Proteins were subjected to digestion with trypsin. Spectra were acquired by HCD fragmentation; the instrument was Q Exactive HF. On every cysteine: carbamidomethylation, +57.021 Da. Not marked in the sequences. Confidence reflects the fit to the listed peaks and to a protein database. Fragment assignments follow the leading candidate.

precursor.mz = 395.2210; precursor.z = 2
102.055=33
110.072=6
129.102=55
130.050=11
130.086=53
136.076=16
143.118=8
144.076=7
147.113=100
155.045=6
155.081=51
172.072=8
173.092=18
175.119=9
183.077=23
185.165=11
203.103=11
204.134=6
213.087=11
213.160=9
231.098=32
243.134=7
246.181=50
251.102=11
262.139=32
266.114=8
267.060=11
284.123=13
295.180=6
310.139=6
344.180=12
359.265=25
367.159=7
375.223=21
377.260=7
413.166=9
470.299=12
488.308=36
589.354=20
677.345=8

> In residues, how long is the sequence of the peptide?
Residue count: 7.

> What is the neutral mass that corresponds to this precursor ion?
Take the m/z, subtract 1.00728, multiply what remains by 2, and you get 788.427 Da.

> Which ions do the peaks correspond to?
- y1 +K, 147.11
- y2 +V, 246.18
- y3 +I, 359.27
- y4 +E, 488.31
- y5 +T, 589.35
- y5²⁺, 295.18
- y1-H2O, 129.10
- y1-NH3, 130.09
- y4-H2O, 470.30
- b2-H2O, 183.08
- b3-H2O, 284.12
- b4-H2O, 413.17
- a1, 102.06
- a2, 173.09
- IV-CO internal, 185.17
- TE-CO internal, 203.10
- TE-H2O internal, 213.09
- IV internal, 213.16
- TE internal, 231.10
- EI internal, 243.13
- TEI internal, 344.18

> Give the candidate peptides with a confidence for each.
{"EATEIVK": "very strong, 99%"}

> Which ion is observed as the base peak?
What appears at m/z 147.113 is y1, namely the last residue (K), charge 1+.

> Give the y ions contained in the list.
y1, y2, y3, y4 and y5.

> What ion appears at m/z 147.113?
The peak at m/z 147.113 is the ion y1, which here means the last residue (K), charge 1+.

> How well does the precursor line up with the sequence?
The theoretical value, m/z 395.2213, yields a relative error of -0.7 ppm.